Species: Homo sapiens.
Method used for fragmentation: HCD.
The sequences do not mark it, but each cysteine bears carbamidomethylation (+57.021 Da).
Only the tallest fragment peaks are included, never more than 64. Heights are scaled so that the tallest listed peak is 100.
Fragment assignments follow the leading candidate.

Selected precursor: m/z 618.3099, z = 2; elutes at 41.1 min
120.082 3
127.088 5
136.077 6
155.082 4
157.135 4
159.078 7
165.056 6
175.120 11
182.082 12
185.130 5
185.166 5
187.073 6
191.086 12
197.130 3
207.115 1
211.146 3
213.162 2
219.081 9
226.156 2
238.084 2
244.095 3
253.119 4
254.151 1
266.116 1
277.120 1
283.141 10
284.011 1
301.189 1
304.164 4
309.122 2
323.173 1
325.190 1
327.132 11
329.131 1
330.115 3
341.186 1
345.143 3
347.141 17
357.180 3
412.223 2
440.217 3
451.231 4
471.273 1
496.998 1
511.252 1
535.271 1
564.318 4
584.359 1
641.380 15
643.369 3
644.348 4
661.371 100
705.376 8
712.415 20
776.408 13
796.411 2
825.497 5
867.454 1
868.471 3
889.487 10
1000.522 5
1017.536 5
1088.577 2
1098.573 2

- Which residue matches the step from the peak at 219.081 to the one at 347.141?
  The gap equals 128.060 and corresponds to glutamine (Q), which has a residue mass of 128.059.

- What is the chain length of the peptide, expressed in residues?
  10 amino acid residues.

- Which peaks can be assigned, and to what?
  175.120: y1+ +R; 304.164: y2+ +E; 451.231: y3+ +F; 564.318: y4+ +L; 661.371: y5+ +P; 776.408: y6+ +D; 889.487: y7+ +L; 1017.536: y8+ +Q; 1088.577: y9+ +A; 219.081: b2+ +M(+15.99)A; 347.141: b3+ +Q; 643.369: y5-H2O+; 644.348: y5-NH3+; 1000.522: y8-NH3+; 155.082: b2-CH4SO+; 283.141: b3-CH4SO+; 329.131: b3-H2O+; 330.115: b3-NH3+; 511.252: b5-CH4SO+; 191.086: a2+; 211.146: internal PL; 277.120: internal FE; 357.180: internal QLD; 120.082: immonium F

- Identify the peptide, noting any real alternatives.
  {"M(+15.99)AQLDPLFER": "99%"}

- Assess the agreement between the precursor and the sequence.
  +2.9 ppm, based on a calculated m/z of 618.3081.

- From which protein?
  Coiled-coil domain-containing protein 107 (CCDC107, Q8WV48), residues 128 to 137.

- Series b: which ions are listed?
  b2 and b3.

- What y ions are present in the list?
  y1, y2, y3, y4, y5, y6, y7, y8 and y9.